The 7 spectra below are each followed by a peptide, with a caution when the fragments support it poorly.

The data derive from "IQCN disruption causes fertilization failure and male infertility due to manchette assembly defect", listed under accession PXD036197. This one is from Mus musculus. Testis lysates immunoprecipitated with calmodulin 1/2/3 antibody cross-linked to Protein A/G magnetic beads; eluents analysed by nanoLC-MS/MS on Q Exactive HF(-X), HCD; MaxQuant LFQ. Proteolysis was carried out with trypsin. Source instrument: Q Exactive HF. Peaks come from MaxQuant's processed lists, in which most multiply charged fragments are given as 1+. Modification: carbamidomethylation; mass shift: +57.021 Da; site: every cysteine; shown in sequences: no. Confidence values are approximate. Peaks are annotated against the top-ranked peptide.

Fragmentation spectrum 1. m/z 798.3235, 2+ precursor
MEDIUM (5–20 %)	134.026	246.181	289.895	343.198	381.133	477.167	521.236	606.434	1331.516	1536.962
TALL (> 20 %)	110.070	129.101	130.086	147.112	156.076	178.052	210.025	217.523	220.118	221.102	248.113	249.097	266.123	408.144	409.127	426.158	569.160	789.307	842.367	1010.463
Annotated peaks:
y1: 147.112
y2: 246.181
y4: 521.236
y7: 842.367
y9: 1010.463
b2: 266.123
b3: 426.158
y1-H2O: 129.101
y1-NH3: 130.086
y3-H2O: 343.198
b2-H2O: 248.113
b2-NH3: 249.097
b3-H2O: 408.144
b3-NH3: 409.127
b4-NH3: 569.160
p-H2O++: 789.307
imm H: 110.070
Best hit: QHCCPAGYTCN[Deamidated]VK
Estimated confidence: almost certain, 98%
Precursor error: -0.1 ppm
Share of listed intensity explained: 65%
Protein: Progranulin (Grn, P28798)
Position in protein: 477-489

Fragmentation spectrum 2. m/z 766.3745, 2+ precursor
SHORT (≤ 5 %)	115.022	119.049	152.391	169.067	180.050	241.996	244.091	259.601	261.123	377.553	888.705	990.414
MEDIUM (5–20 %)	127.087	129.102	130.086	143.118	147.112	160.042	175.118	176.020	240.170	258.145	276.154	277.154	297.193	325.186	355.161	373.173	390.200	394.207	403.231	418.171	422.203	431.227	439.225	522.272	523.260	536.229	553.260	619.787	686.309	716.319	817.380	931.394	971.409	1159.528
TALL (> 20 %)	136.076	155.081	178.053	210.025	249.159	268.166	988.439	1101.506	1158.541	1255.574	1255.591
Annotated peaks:
y1: 147.112
y2: 276.154
y3: 390.200
y4: 553.260
y5: 716.319
y6: 817.380
y8: 988.439
y9: 1101.506
y10: 1158.541
y11: 1255.591
b2: 277.154
b4: 431.227
y1-H2O: 129.102
y1-NH3: 130.086
y2-H2O: 258.145
y3-NH3: 373.173
y4-NH3: 536.229
y8-NH3: 971.409
y11-NH3++: 619.787
a2: 249.159
a4: 403.231
internal PG-CO: 127.087
internal PG: 155.081
internal NE: 244.091
internal YP: 261.123
internal PGL: 268.166
internal PGLG: 325.186
internal PGLGN: 439.225
imm Y: 136.076
Best hit: IYPGLGNTYYNEK
Estimated confidence: more likely than not, 75%

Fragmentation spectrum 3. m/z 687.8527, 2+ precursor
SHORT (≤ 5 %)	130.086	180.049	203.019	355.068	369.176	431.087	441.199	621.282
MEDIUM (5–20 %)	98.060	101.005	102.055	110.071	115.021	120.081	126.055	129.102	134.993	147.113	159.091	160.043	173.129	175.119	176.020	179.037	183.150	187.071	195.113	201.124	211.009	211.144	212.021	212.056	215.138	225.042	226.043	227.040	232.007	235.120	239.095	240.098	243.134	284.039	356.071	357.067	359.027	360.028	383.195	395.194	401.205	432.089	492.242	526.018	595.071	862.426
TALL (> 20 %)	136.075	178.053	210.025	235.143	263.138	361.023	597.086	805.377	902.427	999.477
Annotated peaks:
y1: 147.113
y7: 805.377
y8: 902.427
y9: 999.477
b2: 263.138
y1-H2O: 129.102
y1-NH3: 130.086
a2: 235.143
internal LP-CO: 183.150
internal PP: 195.113
internal LP: 211.144
internal PPAE: 395.194
internal PPPAE: 492.242
internal PPPAEE: 621.282
imm E: 102.055
imm Y: 136.075
Best hit: YVLPPPAEEMTK
Estimated confidence: more likely than not, 80%

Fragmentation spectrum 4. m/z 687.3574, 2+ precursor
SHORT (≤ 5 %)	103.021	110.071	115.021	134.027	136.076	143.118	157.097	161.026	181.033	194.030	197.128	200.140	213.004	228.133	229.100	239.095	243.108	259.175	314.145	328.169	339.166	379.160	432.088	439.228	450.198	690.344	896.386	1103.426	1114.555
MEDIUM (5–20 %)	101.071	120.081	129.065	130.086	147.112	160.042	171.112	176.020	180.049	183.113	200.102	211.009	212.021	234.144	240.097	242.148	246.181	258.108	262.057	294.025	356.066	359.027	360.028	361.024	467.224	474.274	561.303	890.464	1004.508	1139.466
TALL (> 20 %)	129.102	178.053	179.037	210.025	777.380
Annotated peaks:
y1: 147.112
y2: 246.181
y4: 474.274
y5: 561.303
y6: 690.344
y7: 777.380
y8: 890.464
y9: 1004.508
b2: 171.112
b3: 242.148
y1-H2O: 129.102
y1-NH3: 130.086
y10-H2O: 1114.555
b5-NH3: 467.224
a2: 143.118
internal AQN: 314.145
internal PMV: 328.169
imm Q: 101.071
Best hit: LGAQNLSESPMVK
Estimated confidence: almost certain, 99%
Precursor error: -1.3 ppm
Share of listed intensity explained: 30%
Protein: Parkinson disease protein 7 homolog (Park7, Q99LX0)
Position in protein: 77-89

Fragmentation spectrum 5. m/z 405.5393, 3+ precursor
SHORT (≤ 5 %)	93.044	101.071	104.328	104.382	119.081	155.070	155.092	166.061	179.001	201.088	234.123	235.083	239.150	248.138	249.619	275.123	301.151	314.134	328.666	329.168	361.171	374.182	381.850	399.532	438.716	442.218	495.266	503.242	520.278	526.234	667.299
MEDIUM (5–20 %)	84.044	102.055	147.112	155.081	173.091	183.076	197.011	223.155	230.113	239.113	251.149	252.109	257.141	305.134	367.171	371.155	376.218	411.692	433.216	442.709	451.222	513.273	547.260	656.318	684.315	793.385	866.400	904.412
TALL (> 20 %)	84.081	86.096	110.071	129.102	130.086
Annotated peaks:
y1: 147.112
y3: 376.218
y4: 513.273
y4++: 257.141
y7+++: 301.151
b2: 201.088
b4: 451.222
y1-H2O: 129.102
y1-NH3: 130.086
y4-H2O: 495.266
y4-H2O++: 248.138
y6-NH3++: 374.182
y7-H2O++: 442.218
y7-NH3++: 442.709
b2-H2O: 183.076
b4-H2O: 433.216
b5-H2O: 547.260
b6-H2O: 684.315
b7-NH3++: 411.692
b9-NH3++: 526.234
a1: 102.055
a2: 173.091
p-H2O+++: 399.532
internal LH-CO: 223.155
internal TQ: 230.113
internal HT: 239.113
internal LH: 251.149
internal HN: 252.109
internal HH: 275.123
internal HTQ: 367.171
imm E-H2O: 84.044
imm K-NH3: 84.081
imm L/I: 86.096
imm Q: 101.071
imm H: 110.071
Best hit: EALHNHHTQK
Estimated confidence: almost certain, 99%
Precursor error: +0.7 ppm
Share of listed intensity explained: 78%

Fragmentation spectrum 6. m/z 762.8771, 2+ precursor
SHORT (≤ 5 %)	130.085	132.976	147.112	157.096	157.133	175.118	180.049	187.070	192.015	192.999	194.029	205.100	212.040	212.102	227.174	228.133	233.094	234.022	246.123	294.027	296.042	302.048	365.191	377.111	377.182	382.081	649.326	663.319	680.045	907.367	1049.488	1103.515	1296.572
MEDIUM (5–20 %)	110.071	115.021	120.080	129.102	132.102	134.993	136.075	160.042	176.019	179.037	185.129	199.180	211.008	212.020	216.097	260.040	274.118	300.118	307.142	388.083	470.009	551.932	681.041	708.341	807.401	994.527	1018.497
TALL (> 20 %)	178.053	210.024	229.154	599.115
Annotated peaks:
y1: 132.102
y2: 229.154
b2: 228.133
b3: 365.191
b7: 708.341
b8: 807.401
b10-H2O: 1018.497
internal SGA: 216.097
imm H: 110.071
Best hit: NLHQSGAVQTMEPL
Estimated confidence: more likely than not, 70%

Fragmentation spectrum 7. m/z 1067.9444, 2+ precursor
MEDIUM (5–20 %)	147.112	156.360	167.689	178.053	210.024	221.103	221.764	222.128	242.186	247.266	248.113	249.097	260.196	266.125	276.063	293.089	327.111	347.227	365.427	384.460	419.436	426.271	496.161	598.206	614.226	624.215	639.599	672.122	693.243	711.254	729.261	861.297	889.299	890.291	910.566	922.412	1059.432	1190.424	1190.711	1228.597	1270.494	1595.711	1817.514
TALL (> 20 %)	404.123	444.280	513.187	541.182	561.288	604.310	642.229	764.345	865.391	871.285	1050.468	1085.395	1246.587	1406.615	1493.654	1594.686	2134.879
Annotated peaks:
y1: 147.112
y2: 260.196
y3: 347.227
y4: 444.280
y5: 604.310
y6: 764.345
y7: 865.391
y9: 1050.468
y11: 1246.587
y12: 1406.615
y13: 1493.654
y14: 1594.686
b2: 276.063
b3: 404.123
b4: 541.182
b5: 642.229
b6: 729.261
b7: 889.299
b11: 1270.494
y2-H2O: 242.186
y4-H2O: 426.271
b5-H2O: 624.215
b6-H2O: 711.254
b7-H2O: 871.285
a4: 513.187
a7: 861.297
p-NH3++: 1059.432
p: 2134.879
internal QH: 266.125
Best hit: CDQHTSCPVGQTCCPSLK
Estimated confidence: almost certain, 99%
Precursor error: +2.0 ppm
Share of listed intensity explained: 70%
Protein: Progranulin (Grn, P28798)
Position in protein: 442-459